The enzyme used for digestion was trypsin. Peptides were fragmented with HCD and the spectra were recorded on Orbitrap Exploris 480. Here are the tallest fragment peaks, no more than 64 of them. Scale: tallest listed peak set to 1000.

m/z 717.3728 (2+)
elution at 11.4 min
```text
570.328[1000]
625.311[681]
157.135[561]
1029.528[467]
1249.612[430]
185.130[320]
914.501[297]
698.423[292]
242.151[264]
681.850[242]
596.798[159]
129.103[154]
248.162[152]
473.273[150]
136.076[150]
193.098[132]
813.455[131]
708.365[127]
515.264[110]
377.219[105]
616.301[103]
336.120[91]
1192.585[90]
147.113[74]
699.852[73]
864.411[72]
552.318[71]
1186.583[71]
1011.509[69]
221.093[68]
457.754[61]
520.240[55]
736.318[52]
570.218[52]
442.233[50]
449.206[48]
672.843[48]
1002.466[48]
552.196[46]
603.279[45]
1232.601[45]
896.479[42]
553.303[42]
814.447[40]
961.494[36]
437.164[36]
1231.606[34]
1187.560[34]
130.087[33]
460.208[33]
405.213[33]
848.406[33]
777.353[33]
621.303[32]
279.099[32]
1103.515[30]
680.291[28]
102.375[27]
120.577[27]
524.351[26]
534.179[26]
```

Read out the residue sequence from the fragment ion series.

Given a precursor m/z of 717.3728 and a charge of 2+, the neutral mass equals 1432.731 Da.

y ladder from the C-terminus, baseline water + proton = 19.018:
y1 147.113: +128.095 = K
y2 248.162: +101.049 = T
y4 473.273: +225.111 = a mass that would fit P + Q
y5 570.328: +97.055 = P
y6 698.423: +128.095 = K
y7 813.455: +115.032 = D
y8 914.501: +101.046 = T
y9 1029.528: +115.027 = D
y10 1192.585: +163.057 = Y
y11 1249.612: +57.027 = G
Whole peptide (MH+) minus the last y ion: 184.13 = a mass that would fit A + L/I

The b series goes from the N-terminus, and its starting value is a proton (1.007):
b2 185.130: +184.123 = a mass that would fit A + L/I
b3 242.151: +57.021 = G
b4 405.213: +163.062 = Y
b5 520.240: +115.027 = D
b7 736.318: +216.078 = a mass that would fit C + L/I, or D + T, or E + S
b8 864.411: +128.093 = K
b(n) 1186.583: +322.172 = an unassigned stretch
From the final b ion to the full peptide (MH+, water subtracted): 229.14 = a mass that would fit K + T

Combined: [184.123]GYDTDKP[225.111]TK. These steps give only the mass of each gap.

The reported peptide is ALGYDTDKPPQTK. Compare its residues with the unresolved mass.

184.123 Da is AL, whose residues add up to 184.121.
225.111 Da is PQ, whose residues add up to 225.111.
Total: 1432.720 Da calculated, 1432.731 Da from the precursor.

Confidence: confident
Fragment assignments: y1-H2O (129.103) | y1-NH3 (130.087) | immonium Y (136.076) | y1 (147.113) | a2 (157.135) | b2 (185.130) | internal GY-CO (193.098) | internal GY (221.093) | b3 (242.151) | y2 (248.162) | internal YD (279.099) | internal GYD (336.120) | a4 (377.219) | b4 (405.213) | internal TDKP (442.233) | internal LGYD (449.206) | y8 2+ (457.754) | internal DTDK (460.208) | y4 (473.273) | y9 2+ (515.264) | b5 (520.240) | y5-H2O (552.318) | y5-NH3 (553.303) | y5 (570.328) | y10 2+ (596.798) | b6-H2O (603.279) | y11-H2O 2+ (616.301) | y11 2+ (625.311) | y12-H2O 2+ (672.843) | y12 2+ (681.850) | y6 (698.423) | prec-H2O 2+ (708.365) | b7 (736.318) | y7 (813.455) | b8 (864.411) | y8-H2O (896.479) | y8 (914.501) | y9-H2O (1011.509) | y9 (1029.528) | b11 (1186.583) | y10 (1192.585) | y11-H2O (1231.606) | y11-NH3 (1232.601) | y11 (1249.612)